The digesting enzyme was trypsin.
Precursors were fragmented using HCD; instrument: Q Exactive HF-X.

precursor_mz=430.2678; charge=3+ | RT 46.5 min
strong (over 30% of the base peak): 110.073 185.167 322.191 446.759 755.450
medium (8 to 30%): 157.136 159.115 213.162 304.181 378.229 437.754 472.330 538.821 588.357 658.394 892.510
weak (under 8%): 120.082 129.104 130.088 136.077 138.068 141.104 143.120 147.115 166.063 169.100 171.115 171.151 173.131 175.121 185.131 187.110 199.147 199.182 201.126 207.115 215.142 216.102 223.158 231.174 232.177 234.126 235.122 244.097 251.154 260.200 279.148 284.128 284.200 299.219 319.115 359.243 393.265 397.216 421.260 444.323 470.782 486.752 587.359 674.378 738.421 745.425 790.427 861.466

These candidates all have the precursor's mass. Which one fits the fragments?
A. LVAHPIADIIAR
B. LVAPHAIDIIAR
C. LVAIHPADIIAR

Candidate C, LVAIHPADIIAR. b and y ions with a match: 10 for A, 8 for B and 13 for C.

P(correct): 0.99
Ion assignments:
175.121: y1
359.243: y3
472.330: y4
587.359: y5
658.394: y6
755.450: y7
378.229: y7^2
892.510: y8
446.759: y8^2
538.821: y10^2
588.357: y11^2
213.162: b2
284.200: b3
738.421: y7-NH3
437.754: y8-H2O^2
185.167: a2
141.104: internal PA-CO
143.120: internal VA-CO
157.136: internal AI-CO
169.100: internal PA
171.115: internal VA
185.131: internal AI
223.158: internal IH-CO
235.122: internal HP
251.154: internal IH
284.128: internal PAD
322.191: internal AIH
397.216: internal PADI
421.260: internal VAIH
110.073: immonium H